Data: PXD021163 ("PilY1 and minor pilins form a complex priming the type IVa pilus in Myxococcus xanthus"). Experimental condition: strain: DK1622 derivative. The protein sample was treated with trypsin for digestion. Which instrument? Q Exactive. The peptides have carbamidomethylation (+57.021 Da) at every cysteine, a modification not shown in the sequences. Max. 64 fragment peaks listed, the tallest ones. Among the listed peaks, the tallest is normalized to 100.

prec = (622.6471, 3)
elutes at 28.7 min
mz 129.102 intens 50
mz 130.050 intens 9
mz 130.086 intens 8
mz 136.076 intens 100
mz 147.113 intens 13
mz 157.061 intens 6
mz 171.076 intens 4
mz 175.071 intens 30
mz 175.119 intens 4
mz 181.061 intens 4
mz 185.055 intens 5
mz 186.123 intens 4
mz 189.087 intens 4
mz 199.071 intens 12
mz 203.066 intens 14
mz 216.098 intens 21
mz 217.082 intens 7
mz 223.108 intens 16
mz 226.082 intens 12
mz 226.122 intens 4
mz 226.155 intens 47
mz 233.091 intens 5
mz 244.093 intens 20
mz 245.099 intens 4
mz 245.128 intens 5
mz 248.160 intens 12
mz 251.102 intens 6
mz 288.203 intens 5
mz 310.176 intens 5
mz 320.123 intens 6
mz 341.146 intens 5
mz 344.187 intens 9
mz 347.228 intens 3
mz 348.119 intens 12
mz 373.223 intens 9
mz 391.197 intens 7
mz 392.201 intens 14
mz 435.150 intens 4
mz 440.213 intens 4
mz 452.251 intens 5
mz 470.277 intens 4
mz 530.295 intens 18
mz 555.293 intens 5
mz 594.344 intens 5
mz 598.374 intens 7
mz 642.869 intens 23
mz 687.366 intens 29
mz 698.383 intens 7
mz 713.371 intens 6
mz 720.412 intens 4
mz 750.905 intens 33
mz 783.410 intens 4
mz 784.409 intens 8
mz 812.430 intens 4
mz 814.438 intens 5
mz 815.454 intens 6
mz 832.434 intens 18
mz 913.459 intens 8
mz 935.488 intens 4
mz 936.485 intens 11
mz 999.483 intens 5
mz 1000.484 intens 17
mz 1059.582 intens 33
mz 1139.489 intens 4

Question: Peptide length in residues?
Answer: Its length is 16 residues.

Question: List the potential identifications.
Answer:
#1 DSYSEPKPFKPNEVTK, probability 0.99

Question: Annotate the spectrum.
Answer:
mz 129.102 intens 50 y1-H2O
mz 130.050 intens 9 n/a
mz 130.086 intens 8 y1-NH3
mz 136.076 intens 100 immonium Y
mz 147.113 intens 13 y1
mz 157.061 intens 6 n/a
mz 171.076 intens 4 n/a
mz 175.071 intens 30 a2
mz 175.119 intens 4 n/a
mz 181.061 intens 4 n/a
mz 185.055 intens 5 b2-H2O
mz 186.123 intens 4 n/a
mz 189.087 intens 4 internal-SE-CO
mz 199.071 intens 12 internal-SE-H2O
mz 203.066 intens 14 b2
mz 216.098 intens 21 internal-NE-CO
mz 217.082 intens 7 internal-SE
mz 223.108 intens 16 internal-SY-CO
mz 226.082 intens 12 internal-NE-H2O
mz 226.122 intens 4 n/a
mz 226.155 intens 47 internal-PK
mz 233.091 intens 5 internal-SY-H2O
mz 244.093 intens 20 internal-NE
mz 245.099 intens 4 n/a
mz 245.128 intens 5 internal-PF
mz 248.160 intens 12 y2
mz 251.102 intens 6 internal-SY
mz 288.203 intens 5 n/a
mz 310.176 intens 5 n/a
mz 320.123 intens 6 n/a
mz 341.146 intens 5 internal-PNE
mz 344.187 intens 9 y6++
mz 347.228 intens 3 y3
mz 348.119 intens 12 b3-H2O
mz 373.223 intens 9 internal-KPF
mz 391.197 intens 7 n/a
mz 392.201 intens 14 n/a
mz 435.150 intens 4 b4-H2O
mz 440.213 intens 4 internal-PNEV
mz 452.251 intens 5 internal-EPKP
mz 470.277 intens 4 internal-PKPF
mz 530.295 intens 18 y9++
mz 555.293 intens 5 y14+++
mz 594.344 intens 5 y10++
mz 598.374 intens 7 internal-PKPFK
mz 642.869 intens 23 y11++
mz 687.366 intens 29 y6
mz 698.383 intens 7 y12-H2O++
mz 713.371 intens 6 n/a
mz 720.412 intens 4 n/a
mz 750.905 intens 33 y13++
mz 783.410 intens 4 n/a
mz 784.409 intens 8 n/a
mz 812.430 intens 4 n/a
mz 814.438 intens 5 n/a
mz 815.454 intens 6 y7
mz 832.434 intens 18 y14++
mz 913.459 intens 8 n/a
mz 935.488 intens 4 n/a
mz 936.485 intens 11 n/a
mz 999.483 intens 5 n/a
mz 1000.484 intens 17 n/a
mz 1059.582 intens 33 y9
mz 1139.489 intens 4 n/a